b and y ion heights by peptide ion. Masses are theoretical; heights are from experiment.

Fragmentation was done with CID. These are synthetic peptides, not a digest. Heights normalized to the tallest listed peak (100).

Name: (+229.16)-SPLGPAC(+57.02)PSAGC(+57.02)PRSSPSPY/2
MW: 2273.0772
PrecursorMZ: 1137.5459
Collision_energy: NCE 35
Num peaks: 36
317.202 2 b1
463.219 1 y4
527.339 18 b3
550.251 1 y5
584.361 21 b4
681.413 3 b5
752.450 13 b6
761.824 2 y14 2+
793.384 2 y7
819.408 7 b14 2+
845.869 5 y16 2+
862.924 4 b15 2+
874.380 16 y17 2+
890.437 27 y8
906.440 8 b16 2+
912.481 31 b7
954.967 2 b17 2+
979.448 67 y19 2+
998.483 31 b18 2+
1047.009 3 b19 2+
1050.467 8 y9
1096.566 5 b9
1107.489 22 y10
1167.603 7 b10
1178.526 11 y11
1224.624 4 b11
1265.558 7 y12
1362.611 100 y13
1384.655 12 b12
1522.641 21 y14
1593.678 5 y15
1690.731 31 y16
1747.753 29 y17
1811.873 2 b16
1860.837 3 y18
1957.890 32 y19

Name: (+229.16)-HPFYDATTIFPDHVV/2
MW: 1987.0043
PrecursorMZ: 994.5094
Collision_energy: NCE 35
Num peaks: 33
354.214 5 y3
367.229 15 b1
469.241 5 y4
531.266 2 b7 2+
550.293 3 y10 2+
566.293 19 y5
581.790 2 b8 2+
611.350 3 b3
638.332 2 b9 2+
689.338 3 y12 2+
711.866 5 b10 2+
713.362 25 y6
760.393 4 b11 2+
762.872 6 y13 2+
774.414 26 b4
811.398 2 y14 2+
817.906 5 b12 2+
826.446 5 y7
886.436 100 b13 2+
889.441 35 b5
927.493 12 y8
935.970 79 b14 2+
960.478 8 b6
1028.541 2 y9
1061.525 7 b7
1099.578 16 y10
1162.573 9 b8
1214.605 4 y11
1275.657 35 b9
1377.668 2 y12
1422.725 78 b10
1621.790 24 y14
1634.805 15 b12

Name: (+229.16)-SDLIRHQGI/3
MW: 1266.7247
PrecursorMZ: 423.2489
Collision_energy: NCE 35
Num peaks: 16
132.102 4 y1
189.123 3 y2
305.675 2 y5 2+
317.182 9 y3
362.217 9 y6 2+
407.753 56 b5 2+
418.759 3 y7 2+
432.229 34 b2
454.241 4 y4
476.282 100 b6 2+
540.312 27 b7 2+
545.313 8 b3
568.822 47 b8 2+
610.342 7 y5
658.397 2 b4
814.498 2 b5

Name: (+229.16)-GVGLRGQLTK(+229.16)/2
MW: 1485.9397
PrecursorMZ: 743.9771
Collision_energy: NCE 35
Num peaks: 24
287.192 6 b1
356.737 10 b5 2+
376.276 46 y1
386.260 10 b2
443.282 6 b3
466.298 4 y6 2+
477.323 24 y2
505.819 2 b8 2+
522.840 4 y7 2+
551.351 8 y8 2+
556.366 28 b4
590.407 14 y3
600.885 12 y9 2+
712.467 100 b5
718.466 14 y4
769.488 4 b6
775.488 54 y5
897.547 12 b7
931.589 6 y6
1010.631 14 b8
1044.673 4 y7
1101.694 18 y8
1111.678 20 b9
1200.763 4 y9

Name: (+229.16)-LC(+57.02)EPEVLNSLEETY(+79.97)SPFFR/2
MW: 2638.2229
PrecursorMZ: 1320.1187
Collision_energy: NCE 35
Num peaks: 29
503.285 6 b2
566.309 7 y4
632.328 29 b3
653.341 7 y5
841.877 1 y13 2+
858.423 18 b5
896.370 7 y6
955.932 2 y15 2+
957.491 20 b6
997.418 15 y7
1004.459 2 y16 2+
1068.980 2 y17 2+
1070.575 18 b7
1126.460 6 y8
1148.995 4 y18 2+
1184.618 17 b8
1255.503 21 y9
1271.650 100 b9
1368.587 7 y10
1384.734 7 b10
1455.619 11 y11
1513.777 14 b11
1569.662 10 y12
1642.820 11 b12
1682.746 12 y13
1743.867 3 b13
1781.815 6 y14
1910.857 5 y15
1986.897 2 b14

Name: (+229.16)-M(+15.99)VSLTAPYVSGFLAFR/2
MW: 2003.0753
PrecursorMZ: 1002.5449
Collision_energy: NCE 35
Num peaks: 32
322.187 1 y2
377.206 8 b1
393.224 2 y3
448.753 3 y8 2+
476.274 8 b2
506.309 3 y4
530.285 1 y9 2+
563.306 9 b3
614.330 1 y11 2+
653.377 2 y5
676.390 10 b4
710.398 7 y6
777.438 19 b5
797.430 17 y7
848.475 27 b6
896.499 8 y8
945.528 7 b7
1059.562 4 y9
1108.591 4 b8
1156.615 100 y10
1207.659 5 b9
1227.652 42 y11
1294.691 4 b10
1328.700 47 y12
1351.713 1 b11
1441.784 13 y13
1498.781 3 b12
1528.816 29 y14
1611.865 1 b13
1627.884 20 y15
1682.902 2 b14
1829.971 3 b15

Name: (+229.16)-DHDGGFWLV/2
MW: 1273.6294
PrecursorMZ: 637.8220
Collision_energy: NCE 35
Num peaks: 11
231.170 1 y2
356.167 2 b5 2+
417.250 2 y3
429.701 13 b6 2+
482.256 1 b2
522.740 99 b7 2+
579.282 100 b8 2+
597.283 4 b3
711.326 2 b5
858.394 20 b6
1044.474 7 b7